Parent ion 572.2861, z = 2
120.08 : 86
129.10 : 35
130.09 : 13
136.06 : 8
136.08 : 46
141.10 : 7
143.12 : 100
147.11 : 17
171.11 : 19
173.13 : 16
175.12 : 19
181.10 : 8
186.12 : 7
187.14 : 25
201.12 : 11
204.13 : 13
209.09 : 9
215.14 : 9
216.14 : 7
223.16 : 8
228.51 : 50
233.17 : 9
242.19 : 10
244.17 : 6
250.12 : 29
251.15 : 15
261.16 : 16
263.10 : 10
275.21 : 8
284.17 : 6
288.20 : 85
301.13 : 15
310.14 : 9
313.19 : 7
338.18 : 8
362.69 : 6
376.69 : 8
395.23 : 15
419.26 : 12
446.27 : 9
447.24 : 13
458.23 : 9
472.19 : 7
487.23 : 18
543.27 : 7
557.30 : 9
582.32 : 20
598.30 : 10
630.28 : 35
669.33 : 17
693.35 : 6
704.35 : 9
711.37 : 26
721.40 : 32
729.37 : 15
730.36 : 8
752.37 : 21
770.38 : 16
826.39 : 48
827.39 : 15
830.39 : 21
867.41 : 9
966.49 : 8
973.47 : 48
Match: GLFDEYGSKK
Confidence: near certain, 99%
Other candidates: none in contention
Modified residues: none; Calculated monoisotopic mass: 1142.5608 Da; Intensity explained: 41%; Bond coverage: 7 of 9; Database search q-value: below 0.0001; Measured neutral mass: 1142.558 Da; Order not fixed by the main ion series: G1-L2, G7-S8
Identified fragments: immonium F = 120.08; y1-H2O+ = 129.10; y1-NH3+ = 130.09; immonium Y = 136.08; a2+ = 143.12; y1+ = 147.11; b2+ = 171.11; y2+ = 275.21; y4+ = 419.26; y8++ = 487.23; y5+ = 582.32; y6-H2O+ = 693.35; y6+ = 711.37; y7+ = 826.39; y8+ = 973.47
Probably mixed in: HLSPYATLTVGDSSHK (3+, m/z 571.63): b2+ = 251.15; y2+ = 284.17; b3+ = 338.18; y4+ = 458.23; b5+ = 598.30; y6+ = 630.28; b6+ = 669.33; b7+ = 770.38; y8+ = 830.39

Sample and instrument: Species: Homo sapiens. The sample: strain: A549; material: cells. The proteins underwent trypsin digestion. Fragmentation by HCD; spectra measured on Orbitrap Exploris 480.